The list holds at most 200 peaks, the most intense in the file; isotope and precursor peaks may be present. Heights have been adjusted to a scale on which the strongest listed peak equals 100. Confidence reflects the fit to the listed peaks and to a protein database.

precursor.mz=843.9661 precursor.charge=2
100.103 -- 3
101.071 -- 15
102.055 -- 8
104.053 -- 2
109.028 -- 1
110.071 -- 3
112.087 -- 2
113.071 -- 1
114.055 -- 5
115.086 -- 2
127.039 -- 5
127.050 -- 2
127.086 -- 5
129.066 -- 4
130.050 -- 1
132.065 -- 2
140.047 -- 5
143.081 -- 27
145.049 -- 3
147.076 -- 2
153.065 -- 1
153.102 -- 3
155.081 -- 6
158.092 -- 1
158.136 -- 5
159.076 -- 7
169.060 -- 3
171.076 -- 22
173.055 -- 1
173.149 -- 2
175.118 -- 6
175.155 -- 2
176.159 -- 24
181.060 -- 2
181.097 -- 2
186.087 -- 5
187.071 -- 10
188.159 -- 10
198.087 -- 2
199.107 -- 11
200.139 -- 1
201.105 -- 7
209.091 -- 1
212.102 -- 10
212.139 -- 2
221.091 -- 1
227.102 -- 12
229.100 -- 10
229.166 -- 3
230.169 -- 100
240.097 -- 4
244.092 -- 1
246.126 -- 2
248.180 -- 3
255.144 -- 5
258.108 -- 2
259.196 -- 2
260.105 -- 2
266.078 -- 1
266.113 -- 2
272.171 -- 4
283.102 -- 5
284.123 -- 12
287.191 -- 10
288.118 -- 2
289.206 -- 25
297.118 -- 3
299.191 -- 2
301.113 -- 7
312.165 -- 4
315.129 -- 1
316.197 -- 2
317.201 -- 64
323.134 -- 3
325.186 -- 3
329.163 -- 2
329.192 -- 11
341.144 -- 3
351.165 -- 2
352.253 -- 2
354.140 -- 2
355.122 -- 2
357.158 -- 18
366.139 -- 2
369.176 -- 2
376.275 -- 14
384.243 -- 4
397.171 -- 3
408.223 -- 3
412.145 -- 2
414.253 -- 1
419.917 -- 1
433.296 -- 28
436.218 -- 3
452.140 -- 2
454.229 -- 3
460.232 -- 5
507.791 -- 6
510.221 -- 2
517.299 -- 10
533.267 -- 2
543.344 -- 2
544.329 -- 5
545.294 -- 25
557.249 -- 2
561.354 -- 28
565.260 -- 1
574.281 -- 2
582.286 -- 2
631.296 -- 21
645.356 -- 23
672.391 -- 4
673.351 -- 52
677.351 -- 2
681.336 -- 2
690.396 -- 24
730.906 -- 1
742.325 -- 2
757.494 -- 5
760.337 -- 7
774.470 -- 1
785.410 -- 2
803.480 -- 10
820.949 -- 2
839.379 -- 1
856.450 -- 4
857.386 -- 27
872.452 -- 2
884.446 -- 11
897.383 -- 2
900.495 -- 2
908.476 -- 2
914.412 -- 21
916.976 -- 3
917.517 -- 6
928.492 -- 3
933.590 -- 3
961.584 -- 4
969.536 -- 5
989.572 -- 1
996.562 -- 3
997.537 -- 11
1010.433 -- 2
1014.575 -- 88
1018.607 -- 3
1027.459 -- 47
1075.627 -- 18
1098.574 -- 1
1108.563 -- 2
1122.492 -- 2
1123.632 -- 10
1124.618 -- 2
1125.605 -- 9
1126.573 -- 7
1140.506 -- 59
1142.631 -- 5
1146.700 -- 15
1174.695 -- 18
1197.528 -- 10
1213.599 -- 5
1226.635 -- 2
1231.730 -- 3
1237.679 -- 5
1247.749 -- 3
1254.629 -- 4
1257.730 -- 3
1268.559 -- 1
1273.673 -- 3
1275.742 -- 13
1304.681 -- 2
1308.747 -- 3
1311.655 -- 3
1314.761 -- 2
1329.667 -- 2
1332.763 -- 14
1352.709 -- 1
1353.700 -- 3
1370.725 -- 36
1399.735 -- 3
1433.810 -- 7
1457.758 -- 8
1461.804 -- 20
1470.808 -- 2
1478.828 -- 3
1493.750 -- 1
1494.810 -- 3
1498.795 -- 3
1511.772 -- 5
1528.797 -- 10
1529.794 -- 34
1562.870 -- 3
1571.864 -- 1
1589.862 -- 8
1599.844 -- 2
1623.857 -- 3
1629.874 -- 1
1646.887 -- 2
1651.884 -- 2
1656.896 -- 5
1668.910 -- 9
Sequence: [+229.1629]-SPMQPNIEQGK[+229.1629], 99%
Modified residues: a TMT 6/10/11-plex tag on the N-terminus and a TMT 6/10/11-plex tag on K11; Chemical formula: C67[13C]8H125N17[15N]2O22S; Calculated mass: 1685.9176 Da; Intensity explained: 44%; Bonds covered: 10 of 10; From protein: C2 domain-containing protein (NEMVEDRAFT_v1g98802, A7RZG6); Position in protein: 1560-1570
Matched peaks: 101.071 immonium Q, 102.055 immonium E, 104.053 immonium M, 230.169 tag ion, 289.206 a1, 297.118 int. EQG-H2O, 315.129 int. EQG, 317.201 b1, 325.186 int. PNI, 357.158 int. PMQ, 376.275 y1, 414.253 b2, 433.296 y2, 454.229 int. PNIE, 507.791 y7^2, 517.299 a3, 543.344 y3-H2O, 544.329 y3-NH3, 545.294 b3, 561.354 y3, 582.286 int. PNIEQ, 645.356 a4, 672.391 y4-H2O, 673.351 b4, 677.351 y10-NH3^2, 681.336 int. PMQPNI, 690.396 y4, 803.480 y5, 856.450 a6, 884.446 b6, 900.495 y6-NH3, 917.517 y6, 969.536 a7, 996.562 y7-H2O, 997.537 b7, 1014.575 y7, 1098.574 a8, 1108.563 b8-H2O, 1124.618 y8-H2O, 1125.605 y8-NH3, 1126.573 b8, 1142.631 y8, 1226.635 a9, 1254.629 b9, 1273.673 y9, 1311.655 b10, 1352.709 y10-H2O, 1353.700 y10-NH3, 1370.725 y10

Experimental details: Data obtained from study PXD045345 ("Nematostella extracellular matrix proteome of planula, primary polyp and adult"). Organism of origin: Nematostella vectensis. The digesting enzyme was trypsin. Spectra were acquired on Q Exactive.